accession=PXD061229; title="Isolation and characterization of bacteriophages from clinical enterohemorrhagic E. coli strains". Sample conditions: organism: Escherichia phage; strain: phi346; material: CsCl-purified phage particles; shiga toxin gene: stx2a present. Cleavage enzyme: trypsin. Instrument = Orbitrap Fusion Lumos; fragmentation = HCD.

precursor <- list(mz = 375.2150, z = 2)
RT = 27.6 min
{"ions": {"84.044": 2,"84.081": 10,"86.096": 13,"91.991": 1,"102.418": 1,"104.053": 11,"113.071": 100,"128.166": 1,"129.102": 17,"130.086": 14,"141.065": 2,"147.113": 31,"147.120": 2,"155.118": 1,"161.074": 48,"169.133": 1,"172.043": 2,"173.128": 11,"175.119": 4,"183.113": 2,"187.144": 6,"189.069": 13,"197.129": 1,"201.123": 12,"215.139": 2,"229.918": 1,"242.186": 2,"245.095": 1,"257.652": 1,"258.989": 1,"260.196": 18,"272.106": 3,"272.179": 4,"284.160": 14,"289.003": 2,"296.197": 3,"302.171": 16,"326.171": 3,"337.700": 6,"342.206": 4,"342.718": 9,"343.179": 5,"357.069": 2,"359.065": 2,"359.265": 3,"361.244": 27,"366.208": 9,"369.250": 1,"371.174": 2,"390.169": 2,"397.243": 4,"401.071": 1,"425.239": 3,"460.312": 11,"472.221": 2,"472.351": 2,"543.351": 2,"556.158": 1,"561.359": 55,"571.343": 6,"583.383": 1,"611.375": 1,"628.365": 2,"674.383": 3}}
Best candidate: GMTVTIK
How sure: 0.99
Modifications: none
Molecular formula: C32H60N8O10S
Precursor error: +0.2 ppm
Matched intensity: 67%
Observed mass: 748.415 Da
Annotated peaks:
* 147.113 = y1+
* 260.196 = y2+
* 361.244 = y3+
* 460.312 = y4+
* 561.359 = y5+
* 189.069 = b2+
* 129.102 = y1-H2O+
* 130.086 = y1-NH3+
* 242.186 = y2-H2O+
* 543.351 = y5-H2O+
* 272.179 = y5-H2O++
* 674.383 = y6-H2O+
* 337.700 = y6-H2O++
* 272.106 = b3-H2O+
* 371.174 = b4-H2O+
* 472.221 = b5-H2O+
* 161.074 = a2+
* 366.208 = prec-H2O++
* 173.128 = int TV-CO
* 183.113 = int TV-H2O
* 187.144 = int TI-CO
* 197.129 = int TI-H2O
* 201.123 = int TV
* 215.139 = int TI
* 284.160 = int TVT-H2O
* 302.171 = int TVT
* 84.081 = immonium K-NH3
* 86.096 = immonium L/I
* 104.053 = immonium M